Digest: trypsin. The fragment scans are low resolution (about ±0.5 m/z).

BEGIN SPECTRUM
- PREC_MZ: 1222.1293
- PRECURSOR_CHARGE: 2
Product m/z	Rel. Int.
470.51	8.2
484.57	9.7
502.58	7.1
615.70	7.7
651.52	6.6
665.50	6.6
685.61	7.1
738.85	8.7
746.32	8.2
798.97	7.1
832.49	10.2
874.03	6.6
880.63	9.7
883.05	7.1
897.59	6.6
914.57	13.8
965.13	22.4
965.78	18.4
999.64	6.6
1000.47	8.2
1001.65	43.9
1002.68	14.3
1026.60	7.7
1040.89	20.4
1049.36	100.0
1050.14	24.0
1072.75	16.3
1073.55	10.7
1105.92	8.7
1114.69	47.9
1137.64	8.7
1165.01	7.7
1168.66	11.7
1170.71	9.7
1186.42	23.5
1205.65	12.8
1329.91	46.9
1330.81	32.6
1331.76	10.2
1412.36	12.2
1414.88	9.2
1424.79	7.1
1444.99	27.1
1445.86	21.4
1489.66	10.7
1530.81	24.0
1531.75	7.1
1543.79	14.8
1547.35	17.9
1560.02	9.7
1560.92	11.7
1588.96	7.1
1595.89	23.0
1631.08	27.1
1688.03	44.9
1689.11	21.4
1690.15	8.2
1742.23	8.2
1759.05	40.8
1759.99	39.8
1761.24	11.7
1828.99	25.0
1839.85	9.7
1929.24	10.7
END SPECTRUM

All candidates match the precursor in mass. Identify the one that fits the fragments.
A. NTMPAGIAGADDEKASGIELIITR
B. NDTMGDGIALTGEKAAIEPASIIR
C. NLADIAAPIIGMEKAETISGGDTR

A, sequence NTMPAGIAGADDEKASGIELIITR. How many b and y ions does each candidate match? 21 for A, 3 for B and 4 for C.

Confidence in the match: 0.99
Fragment matches: y4 502.58, y5 615.70, y12²⁺ 665.50, b7 685.61, y8-NH3 897.59, y8 914.57, y19²⁺ 965.13, b11 999.64, y9 1001.65, y9 isotope 1002.68, y21²⁺ 1049.36, y10 1072.75, y10 isotope 1073.55, y22-H2O²⁺ 1105.92, b12 or y22²⁺ 1114.69, y12 1329.91, y12 isotope 1330.81, b15-H2O 1424.79, y13 1444.99, y13 isotope 1445.86, y14 1560.02, y14 isotope 1560.92, y15 1631.08, y16 1688.03, y16 isotope 1689.11, y17 1759.05, y17 isotope 1759.99, b19 1828.99, y19 1929.24